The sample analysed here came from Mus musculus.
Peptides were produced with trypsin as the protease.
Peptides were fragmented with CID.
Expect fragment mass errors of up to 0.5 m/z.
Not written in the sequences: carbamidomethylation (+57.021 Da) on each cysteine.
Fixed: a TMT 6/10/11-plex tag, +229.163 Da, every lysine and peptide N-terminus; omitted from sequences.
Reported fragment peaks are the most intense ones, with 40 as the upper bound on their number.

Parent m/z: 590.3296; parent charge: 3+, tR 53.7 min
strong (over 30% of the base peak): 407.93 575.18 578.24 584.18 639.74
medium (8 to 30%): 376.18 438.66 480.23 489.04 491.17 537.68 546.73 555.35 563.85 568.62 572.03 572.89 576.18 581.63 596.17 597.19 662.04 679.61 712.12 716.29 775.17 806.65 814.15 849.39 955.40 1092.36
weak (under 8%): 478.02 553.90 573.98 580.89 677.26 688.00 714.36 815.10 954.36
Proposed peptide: M(ox)TAILTTDVSDK [0.99]
Mods: oxidation on M1 | Chemical formula: C70[13C]8H135N15[15N]2O26S | Monoisotopic mass: 1767.9694 Da | Precursor error: -1.4 ppm | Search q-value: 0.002 | Protein match: Ankyrin-2 (Ank2, Q8C8R3) | Residues: 1484-1495 | Protein's organism: Mus musculus | Neutral mass: 1767.967 Da
Assigned peaks:
y1 376.18
b2 478.02
b7-H2O 2+ 480.23
y2 491.17
b8-H2O 2+ 537.68
b8 2+ 546.73
y3 578.24
p-H2O 3+ 584.18
b9 2+ 596.17
b10 2+ 639.74
y4 677.26
b8 1092.36